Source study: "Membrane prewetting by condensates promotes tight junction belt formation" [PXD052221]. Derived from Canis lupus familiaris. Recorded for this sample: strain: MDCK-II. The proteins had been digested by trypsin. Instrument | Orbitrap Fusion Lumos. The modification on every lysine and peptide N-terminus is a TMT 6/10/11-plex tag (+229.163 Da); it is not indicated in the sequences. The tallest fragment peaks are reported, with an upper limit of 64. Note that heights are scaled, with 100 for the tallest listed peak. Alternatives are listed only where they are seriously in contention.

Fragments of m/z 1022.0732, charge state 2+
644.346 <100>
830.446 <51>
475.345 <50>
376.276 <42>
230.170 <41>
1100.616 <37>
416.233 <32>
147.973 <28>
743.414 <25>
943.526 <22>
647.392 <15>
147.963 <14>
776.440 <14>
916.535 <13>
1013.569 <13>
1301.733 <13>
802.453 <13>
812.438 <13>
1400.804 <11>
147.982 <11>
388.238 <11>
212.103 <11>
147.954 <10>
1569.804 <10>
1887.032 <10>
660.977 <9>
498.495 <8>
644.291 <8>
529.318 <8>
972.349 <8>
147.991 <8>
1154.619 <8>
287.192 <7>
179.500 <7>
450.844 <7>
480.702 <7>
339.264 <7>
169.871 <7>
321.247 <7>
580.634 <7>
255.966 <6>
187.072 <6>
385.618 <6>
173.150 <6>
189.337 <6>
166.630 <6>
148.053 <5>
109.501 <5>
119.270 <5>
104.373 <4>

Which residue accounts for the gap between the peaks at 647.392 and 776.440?
Gap 129.048: glutamate (E), residue mass 129.043.

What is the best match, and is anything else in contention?
GELDVSLPNIEGDVK (firm)

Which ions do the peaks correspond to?
- y1 +K, 376.276
- y2 +V, 475.345
- y4 +GD, 647.392
- y5 +E, 776.440
- y8 +PNI, 1100.616
- b1 +G, 287.192
- b2 +E, 416.233
- b3 +L, 529.318
- b4 +D, 644.346
- b5 +V, 743.414
- b6 +S, 830.446
- b7 +L, 943.526
- b9 +PN, 1154.619
- b6-H2O, 812.438
- a2, 388.238
- a6, 802.453
- int EG, 187.072
- int PN, 212.103
- whole tag, 230.170